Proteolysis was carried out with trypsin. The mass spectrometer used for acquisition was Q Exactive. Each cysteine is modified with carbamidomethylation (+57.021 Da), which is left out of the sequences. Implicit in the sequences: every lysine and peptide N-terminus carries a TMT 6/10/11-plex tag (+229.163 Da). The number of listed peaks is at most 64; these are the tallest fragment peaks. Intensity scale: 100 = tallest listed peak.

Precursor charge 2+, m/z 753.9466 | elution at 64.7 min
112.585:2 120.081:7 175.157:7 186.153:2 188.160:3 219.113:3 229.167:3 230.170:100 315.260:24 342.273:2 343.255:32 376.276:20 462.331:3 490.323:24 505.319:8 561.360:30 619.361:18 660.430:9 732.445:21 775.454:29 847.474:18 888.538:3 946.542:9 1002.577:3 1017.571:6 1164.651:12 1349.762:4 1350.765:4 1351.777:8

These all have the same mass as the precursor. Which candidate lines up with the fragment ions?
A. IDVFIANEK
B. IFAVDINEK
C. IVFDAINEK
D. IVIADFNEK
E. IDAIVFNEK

Option B. The number of matched b and y ions is 7 for A, 15 for B, 9 for C, 7 for D and 7 for E.

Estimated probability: 99%
Assigned peaks: y1 (376.28); y2 (505.32); y3 (619.36); y4 (732.45); y5 (847.47); y6 (946.54); y7 (1017.57); y8 (1164.65); b1 (343.26); b2 (490.32); b3 (561.36); b4 (660.43); b5 (775.45); b6 (888.54); b7 (1002.58); a1 (315.26); a2 (462.33); internal FA (219.11); F immonium (120.08); cleaved tag (230.17)